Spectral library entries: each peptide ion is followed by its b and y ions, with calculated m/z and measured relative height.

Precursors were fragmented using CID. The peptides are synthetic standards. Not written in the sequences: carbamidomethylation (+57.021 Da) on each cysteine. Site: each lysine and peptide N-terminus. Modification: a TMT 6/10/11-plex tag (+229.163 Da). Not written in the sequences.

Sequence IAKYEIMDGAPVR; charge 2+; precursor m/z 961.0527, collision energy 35
343.254 3 b1
371.240 3 y3
414.291 2 b2
442.277 2 y4
499.299 82 y5
588.873 2 b6^2
614.326 3 y6
654.393 1 b7^2
711.907 14 b8^2
740.418 9 b9^2
745.366 4 y7
754.411 3 y11^2
771.549 12 b3
775.936 12 b10^2
789.929 13 y12^2
824.463 1 b11^2
858.450 16 y8
873.997 5 b12^2
934.613 7 b4
987.493 5 y9
1063.655 18 b5
1150.556 11 y10
1176.739 8 b6
1307.780 7 b7
1422.807 100 b8
1479.828 3 b9
1507.814 4 y11
1550.865 10 b10
1578.851 10 y12
1746.986 4 b12

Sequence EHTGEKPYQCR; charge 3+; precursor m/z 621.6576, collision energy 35
175.119 1 y1
248.639 39 b2^2
313.639 1 y4^2
335.150 2 y2
359.213 22 b1
392.195 5 b5^2
463.208 2 y3
496.272 16 b2
540.795 66 y6^2
570.824 100 b6^2
597.319 28 b3
605.316 30 y7^2
626.271 2 y4
633.827 22 y8^2
654.341 5 b4
684.351 29 y9^2
700.882 15 b8^2
723.324 49 y5
752.880 61 y10^2
764.912 18 b9^2
783.383 32 b5
844.927 43 b10^2
1080.582 6 y6
1140.641 2 b6
1209.625 2 y7
1367.694 1 y9

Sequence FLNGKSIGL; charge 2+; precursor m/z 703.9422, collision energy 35
377.239 25 b1
490.323 17 b2
509.826 32 b5^2
553.342 54 b6^2
604.366 14 b3
609.884 100 b7^2
638.395 34 b8^2
661.387 5 b4
746.497 4 y5
803.519 19 y6
917.562 29 y7
1018.645 1 b5
1030.646 30 y8

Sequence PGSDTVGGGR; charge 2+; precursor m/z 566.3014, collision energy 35
175.119 8 y1
232.140 1 y2
273.653 4 y6^2
289.162 2 y3
331.167 1 y7^2
346.183 5 y4
384.244 4 b2
403.194 2 y9^2
445.252 8 y5
471.276 12 b3
546.299 100 y6
586.303 81 b4
661.326 6 y7
687.351 15 b5
748.358 6 y8
786.419 19 b6
805.380 9 y9
843.441 10 b7
900.462 6 b8
957.484 20 b9

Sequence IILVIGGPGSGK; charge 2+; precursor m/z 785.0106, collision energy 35
343.254 18 b1
376.276 4 y1
433.297 8 y2
456.338 27 b2
520.329 6 y3
569.422 53 b3
577.351 3 y4
668.491 100 b4
674.403 39 y5
731.425 35 y6
788.446 14 y7
838.596 25 b6
895.618 20 b7
901.530 54 y8
1000.599 27 y9
1049.692 2 b9
1113.683 22 y10
1136.724 3 b10
1226.767 18 y11

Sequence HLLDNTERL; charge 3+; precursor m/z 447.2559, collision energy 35
184.118 2 b1^2
240.660 17 b2^2
259.650 1 y4^2
288.203 6 y2
297.202 37 b3^2
316.672 2 y5^2
354.716 94 b4^2
367.229 63 b1
374.185 2 y6^2
411.737 32 b5^2
417.246 23 y3
430.727 7 y7^2
462.261 14 b6^2
480.313 100 b2
487.269 4 y8^2
518.293 27 y4
526.782 2 b7^2
593.397 15 b3
604.833 6 b8^2
632.336 37 y5
708.424 9 b4
747.363 71 y6
822.467 2 b5
860.447 5 y7

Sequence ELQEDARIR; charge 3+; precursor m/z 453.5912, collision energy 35
175.119 5 y1
258.174 100 y4^2
288.203 5 y2
315.688 10 y5^2
359.213 5 b1
472.297 6 b2
500.780 3 y8^2
536.285 5 b7^2
592.827 5 b8^2
600.355 4 b3
729.398 4 b4
844.425 30 b5

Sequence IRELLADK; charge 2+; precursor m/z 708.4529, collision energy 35
343.254 3 b1
376.276 79 y1
491.303 5 y2
499.355 6 b2
520.819 17 b7^2
537.329 3 y7^2
562.340 4 y3
628.398 4 b3
675.424 7 y4
741.482 2 b4
788.508 7 y5
854.566 4 b5
917.551 8 y6
925.603 6 b6
1040.630 100 b7

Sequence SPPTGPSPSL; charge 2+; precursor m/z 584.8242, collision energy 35
219.134 2 y2
316.187 60 y3
317.202 26 b1
500.271 9 y5
511.308 4 b3
557.293 45 y6
612.355 48 b4
669.377 12 b5
852.446 23 y9
853.462 100 b7

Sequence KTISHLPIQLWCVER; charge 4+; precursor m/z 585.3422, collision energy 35
304.162 2 y2
342.555 3 b5^3
375.174 4 y5^2
380.250 8 b6^3
403.230 5 y3
412.601 7 b7^3
431.716 2 y6^2
444.800 4 b4^2
450.295 19 b8^3
484.259 11 y11^3
492.982 83 b9^3
495.745 3 y7^2
513.329 48 b5^2
530.676 43 b10^3
552.287 2 y8^2
563.261 19 y4
569.871 100 b6^2
592.703 5 b11^3
600.813 30 y9^2
618.397 2 b7^2
646.046 4 b12^3
657.355 10 y10^2
674.939 16 b8^2
722.083 2 b14^3
738.969 14 b9^2
749.340 24 y5
795.511 9 b10^2
801.560 3 b3
862.424 14 y6
888.592 2 b4
990.483 11 y7
1103.567 1 y8
1200.619 3 y9

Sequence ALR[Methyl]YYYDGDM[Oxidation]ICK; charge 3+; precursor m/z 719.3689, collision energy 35
292.708 2 b3^2
301.207 2 b1
376.276 10 y1
398.717 1 y4^2
414.291 2 b2
456.230 2 y5^2
536.306 27 y2
537.303 7 b6^2
594.816 100 b7^2
623.327 1 b8^2
623.786 3 y8^2
649.390 11 y3
680.840 90 b9^2
705.318 2 y9^2
747.471 1 b4
754.358 16 b10^2
796.426 20 y4
810.900 10 b11^2
890.915 4 b12^2
910.535 1 b5
911.453 3 y5
928.450 2 y12^2
968.474 36 y6
1083.501 1 y7
1188.625 3 b7
1360.673 2 b9